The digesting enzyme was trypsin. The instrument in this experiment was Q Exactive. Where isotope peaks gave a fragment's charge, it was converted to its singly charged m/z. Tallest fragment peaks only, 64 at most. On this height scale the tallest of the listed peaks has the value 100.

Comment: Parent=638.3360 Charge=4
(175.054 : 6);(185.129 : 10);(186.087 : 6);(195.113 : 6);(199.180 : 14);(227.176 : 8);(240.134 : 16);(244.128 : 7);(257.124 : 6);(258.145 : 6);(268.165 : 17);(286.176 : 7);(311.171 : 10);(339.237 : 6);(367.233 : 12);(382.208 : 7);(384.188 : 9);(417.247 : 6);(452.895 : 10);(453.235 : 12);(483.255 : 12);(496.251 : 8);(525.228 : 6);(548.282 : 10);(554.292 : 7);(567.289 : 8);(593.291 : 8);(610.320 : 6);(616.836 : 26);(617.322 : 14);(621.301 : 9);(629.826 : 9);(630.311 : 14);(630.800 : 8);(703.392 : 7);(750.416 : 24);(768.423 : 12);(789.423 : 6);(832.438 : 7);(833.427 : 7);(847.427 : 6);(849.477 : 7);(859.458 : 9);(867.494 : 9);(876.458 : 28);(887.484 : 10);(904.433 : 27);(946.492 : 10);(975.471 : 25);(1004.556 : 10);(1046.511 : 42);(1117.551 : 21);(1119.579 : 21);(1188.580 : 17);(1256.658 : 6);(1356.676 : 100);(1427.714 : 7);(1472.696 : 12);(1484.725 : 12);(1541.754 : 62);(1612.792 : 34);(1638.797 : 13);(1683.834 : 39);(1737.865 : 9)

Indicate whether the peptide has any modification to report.
No reportable modification.

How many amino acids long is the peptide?
A total of 30 residues.

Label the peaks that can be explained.
- 847.43: y8
- 904.43: y9 +G
- 975.47: y10 +A
- 1046.51: y11 +A
- 1117.55: y12 +A
- 1188.58: y13 +A
- 630.31: y14++ +A
- 1356.68: y15 +P
- 452.90: y15+++
- 1427.71: y16 +A
- 1484.73: y17 +G
- 1541.75: y18 +G
- 1612.79: y19 +A
- 1683.83: y20 +A
- 185.13: b2 +LA
- 286.18: b3 +T
- 768.42: b9
- 867.49: b10 +V
- 258.15: y2-H2O
- 621.30: y14-H2O++
- 268.17: b3-H2O
- 367.23: b4-H2O
- 750.42: b9-H2O
- 849.48: b10-H2O
- 186.09: internal-GGA
- 240.13: internal-APA
- 257.12: internal-AAGG
- 311.17: internal-APAA
- 382.21: internal-PAAAA
- 384.19: internal-PTGGA
- 483.26: internal-PTGGAV

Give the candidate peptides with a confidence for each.
LATVPTGGAVAAGGAPAAAAAGGDAKAEEK
Confidence in the match: 99%
Not ruled out: none close

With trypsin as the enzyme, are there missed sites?
1: after K26.

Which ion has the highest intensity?
m/z 1356.676 is assigned as y15, that is, the last 15 residues (PAAAAAGGDAKAEEK), charge 1+.